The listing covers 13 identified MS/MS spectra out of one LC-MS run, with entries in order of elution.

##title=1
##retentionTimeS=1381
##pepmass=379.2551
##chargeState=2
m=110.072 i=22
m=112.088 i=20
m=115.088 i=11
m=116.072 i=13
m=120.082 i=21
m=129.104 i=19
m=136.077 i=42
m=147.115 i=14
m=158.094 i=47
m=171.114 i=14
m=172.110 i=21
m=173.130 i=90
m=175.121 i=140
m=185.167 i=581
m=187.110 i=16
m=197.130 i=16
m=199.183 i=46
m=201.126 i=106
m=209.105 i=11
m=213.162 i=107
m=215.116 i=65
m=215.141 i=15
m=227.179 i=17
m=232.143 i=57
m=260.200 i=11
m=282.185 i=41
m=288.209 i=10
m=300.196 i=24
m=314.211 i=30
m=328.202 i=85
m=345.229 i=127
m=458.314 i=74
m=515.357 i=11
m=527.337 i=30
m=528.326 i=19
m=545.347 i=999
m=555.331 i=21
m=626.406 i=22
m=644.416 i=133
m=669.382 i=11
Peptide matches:
1. LVSLIGR, probability 99%
Calculated mass: 756.4858 Da; Precursor mass error: +13.0 ppm
Identified fragments:
112.088,imm. R-NH3
158.094,y1-NH3
171.114,internal-IG
173.130,internal-SL-CO
175.121,y1
185.167,a2
187.110,internal-VS
199.183,internal-LI-CO
201.126,internal-SL
213.162,b2
215.116,y2-NH3
227.179,internal-LI
232.143,y2
282.185,b3-H2O
300.196,b3
314.211,internal-SLI
328.202,y3-NH3
345.229,y3
458.314,y4
527.337,y5-H2O
528.326,y5-NH3
545.347,y5
626.406,y6-H2O
644.416,y6

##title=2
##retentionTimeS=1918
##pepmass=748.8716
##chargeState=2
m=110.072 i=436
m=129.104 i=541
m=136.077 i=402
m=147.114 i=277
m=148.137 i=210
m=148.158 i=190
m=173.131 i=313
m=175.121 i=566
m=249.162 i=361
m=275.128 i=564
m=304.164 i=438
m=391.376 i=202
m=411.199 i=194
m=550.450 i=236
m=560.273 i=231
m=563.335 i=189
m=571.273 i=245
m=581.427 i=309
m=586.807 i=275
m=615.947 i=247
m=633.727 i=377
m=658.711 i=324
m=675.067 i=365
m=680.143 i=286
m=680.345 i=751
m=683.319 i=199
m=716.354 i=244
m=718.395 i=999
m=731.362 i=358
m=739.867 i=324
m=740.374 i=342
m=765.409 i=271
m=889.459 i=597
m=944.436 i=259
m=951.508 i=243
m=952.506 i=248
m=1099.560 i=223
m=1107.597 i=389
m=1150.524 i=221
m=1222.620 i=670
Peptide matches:
1. HHDGVSVFSGIGER, probability 90%
Calculated mass: 1495.7168 Da; Precursor mass error: +7.9 ppm
Identified fragments:
110.072,imm. H
175.121,y1
275.128,b2
304.164,y2
680.345,y13++
739.867,precursor-H2O++
740.374,precursor-H2O++ 13C
951.508,y9
952.506,y9 13C
1107.597,y11
1222.620,y12

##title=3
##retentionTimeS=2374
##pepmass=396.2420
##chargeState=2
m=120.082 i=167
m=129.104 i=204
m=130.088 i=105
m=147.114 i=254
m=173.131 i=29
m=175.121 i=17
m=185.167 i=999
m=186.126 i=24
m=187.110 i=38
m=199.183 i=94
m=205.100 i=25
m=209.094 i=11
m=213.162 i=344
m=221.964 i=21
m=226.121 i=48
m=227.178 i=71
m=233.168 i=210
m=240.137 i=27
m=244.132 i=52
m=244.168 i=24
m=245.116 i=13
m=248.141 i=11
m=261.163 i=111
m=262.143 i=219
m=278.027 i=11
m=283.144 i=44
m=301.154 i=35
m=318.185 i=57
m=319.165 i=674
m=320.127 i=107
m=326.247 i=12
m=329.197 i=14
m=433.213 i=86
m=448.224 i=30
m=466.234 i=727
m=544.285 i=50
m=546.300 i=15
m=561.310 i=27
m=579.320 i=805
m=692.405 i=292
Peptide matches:
1. VLLFGDK, probability 99%
Calculated mass: 790.4589 Da; Precursor mass error: +13.3 ppm
Identified fragments:
120.082,imm. F
129.104,y1-H2O
130.088,y1-NH3
147.114,y1
185.167,a2
199.183,internal-LL-CO
205.100,internal-FG
213.162,b2
227.178,internal-LL
233.168,internal-LF-CO
244.132,y2-H2O
245.116,y2-NH3
261.163,internal-LF
262.143,y2
301.154,y3-H2O
318.185,internal-LFG
319.165,y3
320.127,internal-FGD
326.247,b3
433.213,internal-LFGD
448.224,y4-H2O
466.234,y4
561.310,y5-H2O
579.320,y5
692.405,y6

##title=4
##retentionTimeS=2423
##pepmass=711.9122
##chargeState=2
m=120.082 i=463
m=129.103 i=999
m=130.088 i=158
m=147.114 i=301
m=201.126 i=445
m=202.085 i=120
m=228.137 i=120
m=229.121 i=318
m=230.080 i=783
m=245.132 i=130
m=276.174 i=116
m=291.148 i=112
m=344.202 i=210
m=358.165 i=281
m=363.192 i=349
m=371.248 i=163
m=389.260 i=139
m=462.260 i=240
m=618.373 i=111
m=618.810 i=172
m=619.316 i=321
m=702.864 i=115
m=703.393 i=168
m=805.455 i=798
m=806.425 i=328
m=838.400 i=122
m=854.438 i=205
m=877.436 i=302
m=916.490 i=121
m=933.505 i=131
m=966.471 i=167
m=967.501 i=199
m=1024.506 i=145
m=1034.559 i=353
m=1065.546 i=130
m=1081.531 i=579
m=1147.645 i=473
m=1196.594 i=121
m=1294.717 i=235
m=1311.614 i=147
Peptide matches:
1. KFLTQPFVVSEK, probability 99%
Calculated mass: 1421.7919 Da; Precursor mass error: +12.6 ppm
Identified fragments:
120.082,imm. F
129.103,y1-H2O
130.088,y1-NH3
147.114,y1
276.174,b2
344.202,internal-PFV
363.192,y3
371.248,b3-H2O
389.260,b3
462.260,y4
618.373,b5
703.393,precursor-NH3++
805.455,y7
916.490,y8-NH3
933.505,y8
1034.559,y9
1294.717,y11

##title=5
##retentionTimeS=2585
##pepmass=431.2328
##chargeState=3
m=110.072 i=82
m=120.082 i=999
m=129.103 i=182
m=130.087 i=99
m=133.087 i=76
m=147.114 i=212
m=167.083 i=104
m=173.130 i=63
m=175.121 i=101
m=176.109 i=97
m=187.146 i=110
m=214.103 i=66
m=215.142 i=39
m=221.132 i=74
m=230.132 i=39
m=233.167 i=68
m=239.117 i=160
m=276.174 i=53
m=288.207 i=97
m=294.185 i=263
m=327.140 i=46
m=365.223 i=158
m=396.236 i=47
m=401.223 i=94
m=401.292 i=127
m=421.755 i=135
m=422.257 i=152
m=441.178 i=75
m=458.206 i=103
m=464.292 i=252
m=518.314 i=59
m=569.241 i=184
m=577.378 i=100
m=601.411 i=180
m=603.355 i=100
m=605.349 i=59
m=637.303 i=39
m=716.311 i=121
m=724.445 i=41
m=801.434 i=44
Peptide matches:
1. FTLEHEQIFK, probability 90%
Calculated mass: 1290.6608 Da; Precursor mass error: +12.2 ppm
Identified fragments:
110.072,imm. H
120.082,imm. F
129.103,y1-H2O
130.087,y1-NH3
147.114,y1
221.132,a2
294.185,y2
401.223,y6++
801.434,y6

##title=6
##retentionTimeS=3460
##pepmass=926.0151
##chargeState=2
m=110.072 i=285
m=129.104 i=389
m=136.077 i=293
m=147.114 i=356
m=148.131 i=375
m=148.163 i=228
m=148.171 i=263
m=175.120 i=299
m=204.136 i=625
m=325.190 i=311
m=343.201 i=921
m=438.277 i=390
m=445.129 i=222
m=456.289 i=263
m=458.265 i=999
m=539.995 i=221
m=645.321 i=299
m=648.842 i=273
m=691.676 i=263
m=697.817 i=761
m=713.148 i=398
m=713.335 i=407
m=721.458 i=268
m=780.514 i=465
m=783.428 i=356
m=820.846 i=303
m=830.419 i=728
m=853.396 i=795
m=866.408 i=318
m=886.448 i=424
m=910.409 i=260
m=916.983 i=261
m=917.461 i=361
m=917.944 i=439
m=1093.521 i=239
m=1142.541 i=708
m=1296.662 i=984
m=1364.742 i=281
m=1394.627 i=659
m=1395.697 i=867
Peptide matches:
1. ATIGIVGNEEHSLVNIGK, probability 90%
Calculated mass: 1849.9898 Da; Precursor mass error: +14.0 ppm
Identified fragments:
110.072,imm. H
129.104,y1-H2O
147.114,y1
204.136,y2
325.190,b4-H2O
343.201,b4
438.277,b5-H2O
456.289,b5
648.842,y12++
783.428,y15++
916.983,precursor-H2O++
1296.662,y12

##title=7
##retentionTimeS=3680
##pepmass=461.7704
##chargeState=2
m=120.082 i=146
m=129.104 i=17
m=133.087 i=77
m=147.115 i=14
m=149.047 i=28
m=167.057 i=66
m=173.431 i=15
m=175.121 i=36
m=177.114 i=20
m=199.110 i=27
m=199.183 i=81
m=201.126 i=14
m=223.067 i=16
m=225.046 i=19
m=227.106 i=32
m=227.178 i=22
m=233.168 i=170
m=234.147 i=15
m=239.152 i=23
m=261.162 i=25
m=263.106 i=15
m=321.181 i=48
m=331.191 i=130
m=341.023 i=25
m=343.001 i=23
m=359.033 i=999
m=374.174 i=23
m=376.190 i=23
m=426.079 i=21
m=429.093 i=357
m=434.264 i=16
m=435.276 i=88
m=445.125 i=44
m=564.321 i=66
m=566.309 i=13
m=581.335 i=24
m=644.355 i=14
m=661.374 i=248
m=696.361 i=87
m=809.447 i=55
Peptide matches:
1. ILDFLSSK, probability 99%
Calculated mass: 921.5171 Da; Precursor mass error: +9.9 ppm
Identified fragments:
120.082,imm. F
129.104,y1-H2O
147.115,y1
199.183,a2
227.178,b2
234.147,y2
321.181,y3
434.264,y4
581.335,y5
696.361,y6
809.447,y7

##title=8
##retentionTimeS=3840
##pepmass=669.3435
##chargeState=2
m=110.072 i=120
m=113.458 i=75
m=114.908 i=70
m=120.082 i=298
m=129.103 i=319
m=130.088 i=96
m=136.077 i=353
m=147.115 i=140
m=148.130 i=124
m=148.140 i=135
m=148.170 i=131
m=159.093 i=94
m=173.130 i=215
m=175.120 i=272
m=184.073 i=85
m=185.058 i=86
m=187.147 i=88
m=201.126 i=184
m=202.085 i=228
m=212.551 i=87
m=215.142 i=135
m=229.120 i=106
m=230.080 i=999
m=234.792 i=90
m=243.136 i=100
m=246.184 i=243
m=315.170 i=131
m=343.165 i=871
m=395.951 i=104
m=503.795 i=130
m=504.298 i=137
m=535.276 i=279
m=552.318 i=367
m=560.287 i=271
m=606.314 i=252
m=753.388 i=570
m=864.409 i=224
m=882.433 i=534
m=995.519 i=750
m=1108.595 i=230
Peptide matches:
1. NDILEFASSDVK, probability 99%
Calculated mass: 1336.6511 Da; Precursor mass error: +16.0 ppm
Identified fragments:
120.082,imm. F
129.103,y1-H2O
130.088,y1-NH3
147.115,y1
201.126,internal-DI-CO
202.085,a2
215.142,internal-LE-CO
229.120,internal-DI
230.080,b2
243.136,internal-LE
246.184,y2
315.170,a3
343.165,b3
535.276,y5
606.314,y6
753.388,y7
864.409,y8-H2O
882.433,y8
995.519,y9
1108.595,y10

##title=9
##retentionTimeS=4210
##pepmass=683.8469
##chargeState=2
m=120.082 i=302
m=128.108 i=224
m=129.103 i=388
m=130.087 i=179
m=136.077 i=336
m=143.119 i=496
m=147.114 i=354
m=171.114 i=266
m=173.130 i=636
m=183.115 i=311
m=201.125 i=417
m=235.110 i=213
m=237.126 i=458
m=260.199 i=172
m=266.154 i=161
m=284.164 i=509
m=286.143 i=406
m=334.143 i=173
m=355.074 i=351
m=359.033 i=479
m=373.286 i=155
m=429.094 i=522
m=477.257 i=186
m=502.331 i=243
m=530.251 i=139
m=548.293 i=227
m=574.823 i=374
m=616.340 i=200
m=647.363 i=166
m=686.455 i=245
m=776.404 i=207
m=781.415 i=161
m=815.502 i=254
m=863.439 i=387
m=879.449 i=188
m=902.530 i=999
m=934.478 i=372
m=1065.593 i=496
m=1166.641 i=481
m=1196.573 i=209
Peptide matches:
1. AVDFASEVAAQMK, probability 99%
Calculated mass: 1365.6599 Da; Precursor mass error: +14.2 ppm
Identified fragments:
120.082,imm. F
129.103,y1-H2O
130.087,y1-NH3
143.119,a2
147.114,y1
171.114,b2
286.143,b3
334.143,internal-DFA
477.257,y4
548.293,y5
647.363,y6
776.404,y7
863.439,y8
934.478,y9
1196.573,y11

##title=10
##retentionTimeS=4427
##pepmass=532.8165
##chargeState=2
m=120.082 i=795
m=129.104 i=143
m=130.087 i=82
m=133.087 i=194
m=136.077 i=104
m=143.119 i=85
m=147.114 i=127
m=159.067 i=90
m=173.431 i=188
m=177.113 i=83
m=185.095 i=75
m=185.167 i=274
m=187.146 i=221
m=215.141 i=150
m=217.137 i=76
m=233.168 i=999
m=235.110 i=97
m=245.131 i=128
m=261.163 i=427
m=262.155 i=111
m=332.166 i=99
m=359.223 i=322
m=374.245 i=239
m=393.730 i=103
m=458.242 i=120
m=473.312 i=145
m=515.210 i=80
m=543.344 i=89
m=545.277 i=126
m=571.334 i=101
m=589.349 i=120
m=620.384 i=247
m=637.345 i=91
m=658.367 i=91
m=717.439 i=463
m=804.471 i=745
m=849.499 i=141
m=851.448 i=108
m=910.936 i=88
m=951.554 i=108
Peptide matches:
1. LFSPFVNIK, probability 99%
Calculated mass: 1063.6066 Da; Precursor mass error: +11.1 ppm
Identified fragments:
120.082,imm. F
129.104,y1-H2O
130.087,y1-NH3
147.114,y1
185.095,internal-SP
217.137,internal-PF-CO
233.168,a2
235.110,internal-FS
245.131,internal-PF
261.163,b2
332.166,internal-FSP
359.223,y6++
374.245,y3
393.730,y7-H2O++
458.242,internal-PFVN
473.312,y4
571.334,internal-PFVNI
620.384,y5
717.439,y6
804.471,y7

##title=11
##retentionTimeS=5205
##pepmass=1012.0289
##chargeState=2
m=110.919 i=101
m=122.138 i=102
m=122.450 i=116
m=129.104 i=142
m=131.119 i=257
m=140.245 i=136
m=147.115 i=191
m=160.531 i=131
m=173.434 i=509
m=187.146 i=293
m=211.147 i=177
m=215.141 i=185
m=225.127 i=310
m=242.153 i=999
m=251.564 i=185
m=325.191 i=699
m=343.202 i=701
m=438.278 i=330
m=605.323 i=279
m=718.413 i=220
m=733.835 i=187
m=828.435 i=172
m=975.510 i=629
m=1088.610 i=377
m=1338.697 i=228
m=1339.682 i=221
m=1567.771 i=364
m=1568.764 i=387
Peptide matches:
1. IQTINDSYIEQIDEITK, probability 90%
Calculated mass: 2022.0157 Da; Precursor mass error: +13.6 ppm
Identified fragments:
129.104,y1-H2O
147.115,y1
187.146,internal-TI-CO
215.141,internal-TI
225.127,b2-NH3
242.153,b2
325.191,b3-H2O
343.202,b3
438.278,b4-H2O
605.323,y5
718.413,y6
975.510,y8
1338.697,y11
1567.771,y13
1568.764,y13 13C

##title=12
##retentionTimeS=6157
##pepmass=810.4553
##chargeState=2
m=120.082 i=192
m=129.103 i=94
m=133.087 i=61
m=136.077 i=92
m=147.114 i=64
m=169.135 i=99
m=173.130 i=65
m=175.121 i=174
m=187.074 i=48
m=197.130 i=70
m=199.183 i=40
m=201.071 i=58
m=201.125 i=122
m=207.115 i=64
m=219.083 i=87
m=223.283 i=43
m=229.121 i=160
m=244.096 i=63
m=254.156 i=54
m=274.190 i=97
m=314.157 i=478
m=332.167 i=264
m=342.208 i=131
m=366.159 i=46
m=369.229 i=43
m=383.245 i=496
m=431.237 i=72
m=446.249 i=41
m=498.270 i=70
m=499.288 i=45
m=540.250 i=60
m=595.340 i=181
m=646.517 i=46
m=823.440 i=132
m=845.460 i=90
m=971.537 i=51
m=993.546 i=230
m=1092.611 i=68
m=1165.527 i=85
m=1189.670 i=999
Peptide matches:
1. MSIVPVGITAAEYLR, probability 99%
Calculated mass: 1618.8753 Da; Precursor mass error: +12.8 ppm
Identified fragments:
136.077,imm. Y
169.135,internal-VP-CO
173.130,internal-SI-CO
175.121,y1
197.130,internal-VP
201.071,b2-H2O
201.125,internal-SI
219.083,b2
314.157,b3-H2O
332.167,b3
431.237,b4
595.340,y11++
823.440,y7
993.546,y9
1092.611,y10
1189.670,y11

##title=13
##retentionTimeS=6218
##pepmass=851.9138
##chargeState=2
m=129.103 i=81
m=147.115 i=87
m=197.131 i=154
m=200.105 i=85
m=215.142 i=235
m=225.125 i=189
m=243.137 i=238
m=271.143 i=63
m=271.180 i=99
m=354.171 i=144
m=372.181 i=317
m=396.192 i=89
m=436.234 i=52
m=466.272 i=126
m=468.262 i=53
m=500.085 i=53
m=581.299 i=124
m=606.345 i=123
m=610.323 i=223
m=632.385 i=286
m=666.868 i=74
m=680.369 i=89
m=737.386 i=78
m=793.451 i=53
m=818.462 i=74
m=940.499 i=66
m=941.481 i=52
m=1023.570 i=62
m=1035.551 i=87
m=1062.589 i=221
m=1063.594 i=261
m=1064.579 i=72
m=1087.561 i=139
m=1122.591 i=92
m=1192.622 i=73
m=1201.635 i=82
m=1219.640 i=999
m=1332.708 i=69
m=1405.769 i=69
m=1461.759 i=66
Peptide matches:
1. GNDDTLFM[+15.9949]LVDGYVK, probability 90%
Calculated mass: 1701.7920 Da; Precursor mass error: +12.4 ppm
Identified fragments:
129.103,y1-H2O
147.115,y1
466.272,y4
581.299,y5
680.369,y6
793.451,y7
940.499,y8
1023.570,y9-CH4SO
1087.561,y9
Likely interfering peptide: EIELPSGQLMGLFNR, 2+, precursor 852.45. Ions: b2 243.137, b3 372.181, y3 436.234, y5 606.345, y6 737.386, y9 1035.551, y10 1122.591, y11 1219.640, y13 1461.759

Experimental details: Digestion of the proteins employed trypsin. Instrument: Orbitrap Fusion (fragmentation by HCD).